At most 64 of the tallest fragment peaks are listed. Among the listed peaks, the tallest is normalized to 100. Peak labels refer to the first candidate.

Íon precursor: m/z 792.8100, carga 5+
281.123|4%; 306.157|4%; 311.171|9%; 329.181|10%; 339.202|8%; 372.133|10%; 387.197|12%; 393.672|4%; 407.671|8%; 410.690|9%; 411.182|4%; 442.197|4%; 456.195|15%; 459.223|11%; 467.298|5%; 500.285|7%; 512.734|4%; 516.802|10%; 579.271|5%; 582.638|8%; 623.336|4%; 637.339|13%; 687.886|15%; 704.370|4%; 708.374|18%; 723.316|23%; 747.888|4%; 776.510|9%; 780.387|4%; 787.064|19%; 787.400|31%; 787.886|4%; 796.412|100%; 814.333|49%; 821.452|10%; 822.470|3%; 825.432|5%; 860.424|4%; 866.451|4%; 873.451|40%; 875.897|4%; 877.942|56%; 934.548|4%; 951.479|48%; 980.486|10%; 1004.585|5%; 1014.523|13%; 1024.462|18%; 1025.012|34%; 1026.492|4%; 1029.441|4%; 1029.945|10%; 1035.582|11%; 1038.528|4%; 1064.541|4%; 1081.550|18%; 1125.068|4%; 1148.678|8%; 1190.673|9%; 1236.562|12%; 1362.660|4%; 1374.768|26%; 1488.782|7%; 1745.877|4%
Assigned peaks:
387.20 y3+
500.29 y4+
637.34 y5+
708.37 y6+
821.45 y7+
934.55 y8+
1035.58 y9+
1148.68 y10+
1374.77 y12+
687.89 y12++
1745.88 y15+
873.45 y15++
582.64 y15+++
866.45 y22+++
411.18 b3+
814.33 b7+
407.67 b7++
456.20 b8++
1024.46 b9+
512.73 b9++
1362.66 b12+
1014.52 b18++
579.27 b5-H2O+
339.20 int PLQ
372.13 int PC[Carbamidomethyl]N
467.30 int PLQK
Match: C[Carbamidomethyl]LHSVGC[Carbamidomethyl]PLPLQKPLVNNWPC[Carbamidomethyl]NPELTLIAHLPDR as its M+1 isotope
Probability: 90%
Runners-up: nothing close
Molecular formula: C176H280N50O48S3; Calculated mass: 3958.0168 Da; Bonds covered: 16 of 33; Precursor neutral mass: 3959.014 Da (M+1 peak)

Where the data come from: The origin of the sample is Homo sapiens. The sample: material: urine; method: MStern blot, Q Exactive, 75 min gradient, DDA. Peptides were generated by digestion with trypsin. The fragmentation method was HCD.